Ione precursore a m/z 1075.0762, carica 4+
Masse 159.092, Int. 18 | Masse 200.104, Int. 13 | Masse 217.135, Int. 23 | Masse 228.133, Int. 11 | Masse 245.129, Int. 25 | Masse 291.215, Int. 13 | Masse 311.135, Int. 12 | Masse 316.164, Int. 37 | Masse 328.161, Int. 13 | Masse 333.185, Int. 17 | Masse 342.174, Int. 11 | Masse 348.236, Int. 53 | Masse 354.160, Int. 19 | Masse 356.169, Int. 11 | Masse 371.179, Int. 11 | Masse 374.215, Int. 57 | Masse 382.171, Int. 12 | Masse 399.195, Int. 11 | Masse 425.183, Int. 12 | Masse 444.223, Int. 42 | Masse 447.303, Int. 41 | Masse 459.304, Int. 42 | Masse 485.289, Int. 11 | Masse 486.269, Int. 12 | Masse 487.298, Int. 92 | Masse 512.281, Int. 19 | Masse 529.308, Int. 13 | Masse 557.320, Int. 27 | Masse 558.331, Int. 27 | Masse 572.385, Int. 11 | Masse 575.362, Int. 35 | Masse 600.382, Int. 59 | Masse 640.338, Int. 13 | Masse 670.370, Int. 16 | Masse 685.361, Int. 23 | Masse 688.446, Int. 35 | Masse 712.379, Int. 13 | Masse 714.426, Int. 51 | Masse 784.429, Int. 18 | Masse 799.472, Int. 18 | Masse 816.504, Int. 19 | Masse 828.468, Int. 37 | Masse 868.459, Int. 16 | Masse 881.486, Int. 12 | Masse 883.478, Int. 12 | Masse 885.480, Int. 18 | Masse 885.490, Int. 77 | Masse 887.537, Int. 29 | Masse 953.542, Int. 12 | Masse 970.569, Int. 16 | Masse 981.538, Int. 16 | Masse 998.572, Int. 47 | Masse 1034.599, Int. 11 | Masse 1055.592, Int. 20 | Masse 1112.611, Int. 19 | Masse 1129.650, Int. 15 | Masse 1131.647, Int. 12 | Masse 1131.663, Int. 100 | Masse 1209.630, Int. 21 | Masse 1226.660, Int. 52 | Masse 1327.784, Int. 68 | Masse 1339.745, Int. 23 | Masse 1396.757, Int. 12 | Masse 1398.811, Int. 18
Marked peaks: 159.092 (Imm-W), 200.104 (int(AQ)), 217.135 (int(PF-CO)), 228.133 (int(LN)), 245.129 (int(PF)), 291.215 (y1), 316.164 (int(FAP)), 328.161 (int(QAQ)), 342.174 (int(LNN)), 348.236 (y2), 374.215 (b3), 399.195 (int(LNNG)), 444.223 (int(AQLM)), 447.303 (y3), 459.304 (a4), 487.298 (b4), 558.331 (y4-NH3), 572.385 (a5), 575.362 (y4), 600.382 (b5), 685.361 (int(PFAQLQ)), 688.446 (y5), 714.426 (b6), 799.472 (y6-NH3), 816.504 (y6), 828.468 (b7), 868.459 (b8-NH3), 885.490 (b8), 887.537 (y7), 981.538 (b9-NH3), 998.572 (b9), 1034.599 (y8), 1055.592 (b10), 1112.611 (b11), 1131.663 (y9), 1209.630 (b12-NH3), 1226.660 (b12), 1327.784 (y11), 1339.745 (b13), 1396.757 (b14), 1398.811 (y12)
Plausible peptides:
1. (itraq4)-TAGLLNNGLGGNIGGGAQAQLMDAWINFAPVPFAQLQVGK(itraq4) - 99%
Modified residues: an iTRAQ 4-plex tag on the N-terminus and an iTRAQ 4-plex tag on K40
Formula: C188[13C]6H306N52[15N]2O54S
Precursor mass error: +0.8 ppm
Explained intensity: 80%
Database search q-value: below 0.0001
Protein's organism: Acidithiobacillus ferrooxidans
Neutral mass: 4296.276 Da
Stretches of unproven order: T1-G3, G15-F28, P30-V31

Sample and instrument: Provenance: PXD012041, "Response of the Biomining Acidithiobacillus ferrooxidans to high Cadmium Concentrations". The sample under study is from Acidithiobacillus ferrooxidans ATCC 53993. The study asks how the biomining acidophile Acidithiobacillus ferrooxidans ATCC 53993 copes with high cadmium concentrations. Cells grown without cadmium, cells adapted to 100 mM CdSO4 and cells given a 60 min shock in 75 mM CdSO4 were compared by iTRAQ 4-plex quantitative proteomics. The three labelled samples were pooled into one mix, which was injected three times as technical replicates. Sample details: strain: ATCC 53993; material: cells; itraq mix: control (114), adapted to 100 mM CdSO4 (115), 60 min shock in 75 mM CdSO4 (116). The proteins were cleaved with trypsin. These spectra were measured on TripleTOF 5600.